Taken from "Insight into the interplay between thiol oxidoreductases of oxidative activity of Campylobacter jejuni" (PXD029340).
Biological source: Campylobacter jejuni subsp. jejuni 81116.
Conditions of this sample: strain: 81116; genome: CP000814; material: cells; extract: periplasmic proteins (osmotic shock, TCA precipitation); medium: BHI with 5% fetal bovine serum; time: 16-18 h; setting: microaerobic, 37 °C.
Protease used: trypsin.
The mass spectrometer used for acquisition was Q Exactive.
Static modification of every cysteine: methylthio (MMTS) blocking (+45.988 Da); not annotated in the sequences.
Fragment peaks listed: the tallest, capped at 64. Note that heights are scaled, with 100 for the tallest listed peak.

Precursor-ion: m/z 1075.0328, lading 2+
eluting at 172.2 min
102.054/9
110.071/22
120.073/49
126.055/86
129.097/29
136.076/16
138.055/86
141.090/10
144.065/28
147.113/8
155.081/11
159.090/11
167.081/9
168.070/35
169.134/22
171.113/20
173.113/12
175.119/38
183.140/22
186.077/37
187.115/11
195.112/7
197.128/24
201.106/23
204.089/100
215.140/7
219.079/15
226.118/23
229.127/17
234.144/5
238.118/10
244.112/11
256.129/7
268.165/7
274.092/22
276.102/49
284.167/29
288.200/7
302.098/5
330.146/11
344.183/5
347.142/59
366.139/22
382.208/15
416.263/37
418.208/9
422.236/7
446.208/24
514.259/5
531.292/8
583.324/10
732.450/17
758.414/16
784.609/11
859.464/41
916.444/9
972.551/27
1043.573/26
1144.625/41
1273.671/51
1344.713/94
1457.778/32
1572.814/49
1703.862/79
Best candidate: GAM(+15.99)AVMDIAETAITNLDQIR
Certainty: high
PTMs: oxidation on M3; Chemical formula: C89H153N25O32S2; Error: -2.1 ppm; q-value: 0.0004; Order not shown by the fragments: G1-M3, N15-L16
Explained peaks:
102.054/9 [immonium E]
110.071/22 [?]
120.073/49 [?]
126.055/86 [?]
129.097/29 [?]
136.076/16 [?]
138.055/86 [?]
141.090/10 [?]
144.065/28 [?]
147.113/8 [?]
155.081/11 [?]
159.090/11 [?]
167.081/9 [?]
168.070/35 [?]
169.134/22 [?]
171.113/20 [int(AV)]
173.113/12 [?]
175.119/38 [y1]
183.140/22 [?]
186.077/37 [?]
187.115/11 [?]
195.112/7 [?]
197.128/24 [int(IT-H2O)]
201.106/23 [?]
204.089/100 [?]
215.140/7 [int(IT)]
219.079/15 [int(AM(+15.99))]
226.118/23 [?]
229.127/17 [?]
234.144/5 [?]
238.118/10 [?]
244.112/11 [?]
256.129/7 [?]
268.165/7 [?]
274.092/22 [?]
276.102/49 [b3]
284.167/29 [?]
288.200/7 [y2]
302.098/5 [?]
330.146/11 [?]
344.183/5 [?]
347.142/59 [b4]
366.139/22 [?]
382.208/15 [b5-CH4SO]
416.263/37 [y3]
418.208/9 [?]
422.236/7 [?]
446.208/24 [b5]
514.259/5 [y4-NH3]
531.292/8 [y4]
583.324/10 [?]
732.450/17 [?]
758.414/16 [y6]
784.609/11 [?]
859.464/41 [y7]
916.444/9 [?]
972.551/27 [y8]
1043.573/26 [y9]
1144.625/41 [y10]
1273.671/51 [y11]
1344.713/94 [y12]
1457.778/32 [y13]
1572.814/49 [y14]
1703.862/79 [y15]